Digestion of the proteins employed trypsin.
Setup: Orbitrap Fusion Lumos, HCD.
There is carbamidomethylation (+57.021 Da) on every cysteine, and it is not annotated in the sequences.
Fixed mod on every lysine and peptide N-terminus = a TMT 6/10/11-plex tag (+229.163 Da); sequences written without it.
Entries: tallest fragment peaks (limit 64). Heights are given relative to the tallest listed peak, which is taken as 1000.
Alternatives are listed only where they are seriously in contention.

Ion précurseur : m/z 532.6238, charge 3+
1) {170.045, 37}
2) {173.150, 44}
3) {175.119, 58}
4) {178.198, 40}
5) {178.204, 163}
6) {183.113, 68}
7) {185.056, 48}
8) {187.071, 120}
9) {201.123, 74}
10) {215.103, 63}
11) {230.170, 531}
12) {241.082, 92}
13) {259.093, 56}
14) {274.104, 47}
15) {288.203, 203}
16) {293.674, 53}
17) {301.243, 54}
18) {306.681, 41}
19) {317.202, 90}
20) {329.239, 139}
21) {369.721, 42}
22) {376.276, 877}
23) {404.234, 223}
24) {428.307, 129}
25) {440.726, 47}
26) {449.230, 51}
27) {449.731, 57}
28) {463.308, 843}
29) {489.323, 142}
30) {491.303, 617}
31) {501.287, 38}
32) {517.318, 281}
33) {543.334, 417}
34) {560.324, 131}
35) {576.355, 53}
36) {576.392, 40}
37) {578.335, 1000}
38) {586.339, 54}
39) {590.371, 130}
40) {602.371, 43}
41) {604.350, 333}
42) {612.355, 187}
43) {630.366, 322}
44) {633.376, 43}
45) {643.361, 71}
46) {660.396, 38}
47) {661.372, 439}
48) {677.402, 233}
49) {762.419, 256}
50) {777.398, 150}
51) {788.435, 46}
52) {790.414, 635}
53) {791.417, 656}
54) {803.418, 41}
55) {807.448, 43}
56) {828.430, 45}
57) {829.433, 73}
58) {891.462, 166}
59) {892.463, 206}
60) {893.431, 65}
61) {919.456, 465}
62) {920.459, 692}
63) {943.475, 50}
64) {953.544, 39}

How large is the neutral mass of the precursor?
1594.850 Da, which is the difference m/z − 1.00728 multiplied by 3.

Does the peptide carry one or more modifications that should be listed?
No, none.

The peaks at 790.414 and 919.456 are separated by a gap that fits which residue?
The gap comes to 129.042. The residue that fits is glutamate (E), residue mass 129.043.

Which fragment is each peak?
376.276,y1
463.308,y2
578.335,y3
677.402,y4
317.202,b1
404.234,b2
517.318,b3
604.350,b4
661.372,b5
790.414,b6
919.456,b7
560.324,y3-H2O
788.435,y5-H2O
586.339,b4-H2O
643.361,b5-H2O
489.323,a3
576.355,a4
633.376,a5
762.419,a6
891.462,a7
183.113,internal-SL-H2O
187.071,internal-GE
201.123,internal-SL
215.103,internal-VD
241.082,internal-EE-H2O
259.093,internal-EE
274.104,internal-SGE
230.170,tag ion

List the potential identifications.
SSLSGEEVDSK - secure
Likely co-fragmented peptide: VVDSM[+15.9949]DNVDK/3 at m/z 532.62, with b2 428.307, y2 491.303, b3 543.334, y3 590.371, b4 630.366, b5 777.398